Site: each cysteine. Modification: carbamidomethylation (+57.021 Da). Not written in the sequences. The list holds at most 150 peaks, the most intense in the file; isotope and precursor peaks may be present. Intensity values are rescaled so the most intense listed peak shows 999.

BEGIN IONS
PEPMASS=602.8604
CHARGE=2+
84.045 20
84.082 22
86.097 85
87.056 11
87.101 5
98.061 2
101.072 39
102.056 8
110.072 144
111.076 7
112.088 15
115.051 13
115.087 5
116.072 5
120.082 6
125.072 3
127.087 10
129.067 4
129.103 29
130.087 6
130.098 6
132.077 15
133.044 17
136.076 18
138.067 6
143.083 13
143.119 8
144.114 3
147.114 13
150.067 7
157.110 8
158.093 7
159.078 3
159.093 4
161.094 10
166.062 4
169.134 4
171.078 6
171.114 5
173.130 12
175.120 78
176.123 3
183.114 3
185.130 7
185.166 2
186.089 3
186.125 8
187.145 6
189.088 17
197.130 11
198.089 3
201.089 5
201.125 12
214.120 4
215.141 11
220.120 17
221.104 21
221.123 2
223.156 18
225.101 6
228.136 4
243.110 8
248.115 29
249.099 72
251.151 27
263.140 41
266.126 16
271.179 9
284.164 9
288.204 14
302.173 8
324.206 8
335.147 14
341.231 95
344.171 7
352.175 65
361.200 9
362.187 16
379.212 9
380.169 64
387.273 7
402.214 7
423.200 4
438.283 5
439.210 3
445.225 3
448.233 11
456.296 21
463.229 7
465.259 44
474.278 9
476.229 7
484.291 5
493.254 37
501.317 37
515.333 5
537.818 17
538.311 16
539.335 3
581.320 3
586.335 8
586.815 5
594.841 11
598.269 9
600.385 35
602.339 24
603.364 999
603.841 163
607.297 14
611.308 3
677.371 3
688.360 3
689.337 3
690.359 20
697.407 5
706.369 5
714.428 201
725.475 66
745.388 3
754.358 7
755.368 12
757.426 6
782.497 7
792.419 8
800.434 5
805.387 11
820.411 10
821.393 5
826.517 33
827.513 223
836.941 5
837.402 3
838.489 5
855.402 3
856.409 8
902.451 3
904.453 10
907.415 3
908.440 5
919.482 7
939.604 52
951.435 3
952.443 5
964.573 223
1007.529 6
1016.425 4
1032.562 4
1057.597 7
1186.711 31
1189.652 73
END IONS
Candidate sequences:
* QHITPILINR, 85%
* another sequence or form, 15%
Modifications: none; Calculated monoisotopic mass: 1203.7088 Da; Bonds covered: 5 of 9; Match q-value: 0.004; Measured neutral mass: 1203.706 Da; Stretches of unproven order: Q1-H2, P5-I6, L7-N9
Fragment matches: immonium Q-NH3 (84.045), immonium L/I (86.097), immonium N (87.056), immonium L/I 13C (87.101), a1 (101.072), immonium H (110.072), immonium H 13C (111.076), immonium R-NH3 (112.088), y1-H2O (157.110), y1-NH3 (158.093), y1 (175.120), y1 13C (176.123), b2-H2O (248.115), b2-NH3 (249.099), b2 (266.126), b3-H2O (361.200), b3-NH3 (362.187), b3 (379.212), b4-NH3 (463.229), y4 (515.333), y6 (725.475), y7 (826.517), y8 (939.604)

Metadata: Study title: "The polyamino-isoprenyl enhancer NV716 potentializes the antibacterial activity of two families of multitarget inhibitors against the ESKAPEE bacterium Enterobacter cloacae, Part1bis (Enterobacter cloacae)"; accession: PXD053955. Sample from Enterobacter cloacae. Recorded for this sample: strain: ATCC 23355; material: cell lysate; extract: streptavidin enrichment of click-labelled proteins. Proteins were proteolysed with trypsin. The mass spectrometer used for acquisition was Q Exactive Plus. Processing: isotope clusters collapsed and converted to charge 1; other peaks left as measured.